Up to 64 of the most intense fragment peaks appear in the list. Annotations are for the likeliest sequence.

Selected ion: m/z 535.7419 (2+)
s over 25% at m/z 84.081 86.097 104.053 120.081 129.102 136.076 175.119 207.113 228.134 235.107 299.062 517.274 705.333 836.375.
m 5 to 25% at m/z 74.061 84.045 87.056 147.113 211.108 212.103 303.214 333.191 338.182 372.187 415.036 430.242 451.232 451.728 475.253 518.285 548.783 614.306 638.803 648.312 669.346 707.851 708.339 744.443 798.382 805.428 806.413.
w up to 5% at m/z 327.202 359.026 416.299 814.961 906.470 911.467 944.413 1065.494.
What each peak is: 207.11 is a2, 705.33 is y7, 120.08 is F immonium, 104.05 is M immonium, 235.11 is b2, 836.38 is y8, 175.12 is y1, 517.27 is y5, 648.31 is y6, 430.24 is y4
Likeliest peptide: SFMGMSSAPR (99%)
Modifications: none; Theoretical neutral mass: 1069.4685 Da; Bond coverage: 6 of 9; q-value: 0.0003; Protein match: Chromodomain-helicase-DNA-binding protein 7 (Chd7, A2AJK6); Location: 454-463; Species: Mus musculus

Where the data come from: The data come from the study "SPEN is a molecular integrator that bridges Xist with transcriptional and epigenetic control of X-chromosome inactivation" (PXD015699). Sample origin: Mus musculus. Recorded for this sample: material: nuclear extract; extract: GFP-trap immunoprecipitate. The proteins underwent trypsin digestion. Run on Q Exactive HF-X, fragmented with HCD.